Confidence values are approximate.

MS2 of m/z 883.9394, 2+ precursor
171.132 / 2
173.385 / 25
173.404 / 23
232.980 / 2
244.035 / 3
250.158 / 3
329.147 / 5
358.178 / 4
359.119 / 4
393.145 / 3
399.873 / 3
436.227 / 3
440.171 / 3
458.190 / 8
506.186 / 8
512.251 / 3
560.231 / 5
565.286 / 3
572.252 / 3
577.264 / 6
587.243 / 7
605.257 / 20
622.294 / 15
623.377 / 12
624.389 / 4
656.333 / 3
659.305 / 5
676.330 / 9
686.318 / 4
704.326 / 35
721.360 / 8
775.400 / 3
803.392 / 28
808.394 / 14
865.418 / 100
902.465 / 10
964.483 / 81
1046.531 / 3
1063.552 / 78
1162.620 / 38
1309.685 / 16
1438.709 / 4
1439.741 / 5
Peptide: VGGDEFVVVGSVGENFR (near certain)
Modified residues: none
Molecular formula: C78H119N21O26
Monoisotopic mass: 1765.8635 Da
Precursor mass error: +0.4 ppm
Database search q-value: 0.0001
Source protein: Cyclic di-GMP phosphodiesterase Gmr (gmr5, A0A0D8FU03)
Species: Ferrimicrobium acidiphilum
Order taken from the database: V1-D4, G13-E14, N15-R17
Fragment annotation: 436.227 (y3), 622.294 (y5), 721.360 (y6), 808.394 (y7), 865.418 (y8), 964.483 (y9), 1063.552 (y10), 1162.620 (y11), 1309.685 (y12), 1438.709 (y13), 329.147 (b4), 458.190 (b5), 605.257 (b6), 704.326 (b7), 803.392 (b8), 902.465 (b9), 440.171 (b5-H2O), 587.243 (b6-H2O), 686.318 (b7-H2O), 577.264 (a6), 676.330 (a7), 775.400 (a8), 359.119 (internal GGDE)

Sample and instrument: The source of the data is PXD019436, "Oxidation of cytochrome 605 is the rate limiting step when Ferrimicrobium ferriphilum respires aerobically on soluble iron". The specimen is from Ferrimicrobium acidiphilum DSM 19497. The sample: run type: fraction series; strain: DSM 19497; material: cells; fraction: basic reverse phase fraction 09. Proteins were cut into peptides with trypsin. Setup: Orbitrap Fusion, HCD.